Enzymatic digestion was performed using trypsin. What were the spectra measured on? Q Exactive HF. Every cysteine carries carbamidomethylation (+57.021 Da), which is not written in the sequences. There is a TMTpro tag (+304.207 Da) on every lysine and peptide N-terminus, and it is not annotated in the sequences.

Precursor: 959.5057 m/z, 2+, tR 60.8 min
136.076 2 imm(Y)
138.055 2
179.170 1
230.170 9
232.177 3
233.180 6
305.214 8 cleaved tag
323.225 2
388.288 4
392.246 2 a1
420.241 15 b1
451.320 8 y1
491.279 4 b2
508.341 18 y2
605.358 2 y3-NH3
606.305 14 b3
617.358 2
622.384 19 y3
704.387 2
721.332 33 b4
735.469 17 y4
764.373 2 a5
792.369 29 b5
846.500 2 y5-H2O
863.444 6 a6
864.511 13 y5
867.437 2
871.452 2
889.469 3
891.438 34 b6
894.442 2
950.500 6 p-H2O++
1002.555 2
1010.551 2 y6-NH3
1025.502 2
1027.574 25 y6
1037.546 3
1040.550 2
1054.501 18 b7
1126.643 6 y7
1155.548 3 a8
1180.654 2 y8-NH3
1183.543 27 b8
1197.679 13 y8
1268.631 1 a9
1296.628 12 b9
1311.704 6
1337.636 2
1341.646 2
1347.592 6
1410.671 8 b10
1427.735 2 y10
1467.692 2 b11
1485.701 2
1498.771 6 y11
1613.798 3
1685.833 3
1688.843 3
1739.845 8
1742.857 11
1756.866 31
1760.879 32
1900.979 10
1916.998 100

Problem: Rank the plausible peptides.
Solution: DADDAVYELNGK (secure)